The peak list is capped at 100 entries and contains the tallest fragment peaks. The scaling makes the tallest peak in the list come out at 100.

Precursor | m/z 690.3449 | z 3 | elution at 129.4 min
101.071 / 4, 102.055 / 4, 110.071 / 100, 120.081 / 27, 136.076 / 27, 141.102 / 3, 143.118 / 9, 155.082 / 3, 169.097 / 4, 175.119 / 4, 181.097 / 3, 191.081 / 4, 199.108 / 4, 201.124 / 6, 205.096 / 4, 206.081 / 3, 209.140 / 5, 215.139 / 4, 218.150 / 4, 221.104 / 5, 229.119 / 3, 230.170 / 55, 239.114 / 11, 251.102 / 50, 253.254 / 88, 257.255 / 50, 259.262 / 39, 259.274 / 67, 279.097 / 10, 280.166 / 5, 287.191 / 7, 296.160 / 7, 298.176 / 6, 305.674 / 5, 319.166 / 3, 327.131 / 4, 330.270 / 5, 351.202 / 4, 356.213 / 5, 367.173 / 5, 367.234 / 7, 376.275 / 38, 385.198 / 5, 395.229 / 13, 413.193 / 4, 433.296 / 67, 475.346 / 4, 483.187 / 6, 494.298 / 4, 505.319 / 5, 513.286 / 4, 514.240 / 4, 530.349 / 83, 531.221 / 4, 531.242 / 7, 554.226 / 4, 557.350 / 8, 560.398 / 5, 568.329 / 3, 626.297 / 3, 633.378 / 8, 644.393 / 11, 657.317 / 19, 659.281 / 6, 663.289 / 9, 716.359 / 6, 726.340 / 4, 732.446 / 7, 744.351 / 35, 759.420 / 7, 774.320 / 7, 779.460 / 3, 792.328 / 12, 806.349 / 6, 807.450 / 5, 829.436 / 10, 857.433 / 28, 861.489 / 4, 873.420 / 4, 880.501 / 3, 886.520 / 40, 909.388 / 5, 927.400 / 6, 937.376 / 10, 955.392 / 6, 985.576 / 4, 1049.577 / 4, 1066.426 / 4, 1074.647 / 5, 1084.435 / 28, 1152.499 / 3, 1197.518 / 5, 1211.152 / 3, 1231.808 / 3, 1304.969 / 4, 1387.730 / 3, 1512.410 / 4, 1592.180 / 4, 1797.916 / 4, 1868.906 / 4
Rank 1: DYFGAHTYELLDNPGK[TMT6plex] (99%)
Modified residues: a TMT 6/10/11-plex tag on K16 | Molecular formula: C92[13C]4H138N21[15N]O29 | Precursor mass error: +1.2 ppm | Backbone bonds with an ion: 12 of 15 | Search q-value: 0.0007 | Species: Mytilus galloprovincialis | Precursor neutral mass: 2068.013 Da | Residues whose order the peaks leave open: D1-Y2, F3-G4, H6-T7
Marked peaks: 102.055 -> imm. E, 110.071 -> imm. H, 120.081 -> imm. F, 136.076 -> imm. Y, 230.170 -> tag ion, 251.102 -> a2, 279.097 -> b2, 327.131 -> int(DNP), 367.173 -> int(GAHT), 376.275 -> y1, 413.193 -> int(FGAH), 433.296 -> y2, 483.187 -> b4, 530.349 -> y3, 531.221 -> int(HTYE), 554.226 -> b5, 644.393 -> y4, 759.420 -> y5, 774.320 -> b7-H2O, 792.328 -> b7, 927.400 -> a8, 937.376 -> b8-H2O, 955.392 -> b8, 1066.426 -> b9-H2O, 1084.435 -> b9, 1197.518 -> b10

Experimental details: Source species: Mytilus galloprovincialis. Proteins were cut into peptides with trypsin. Instrument = LTQ Orbitrap Elite.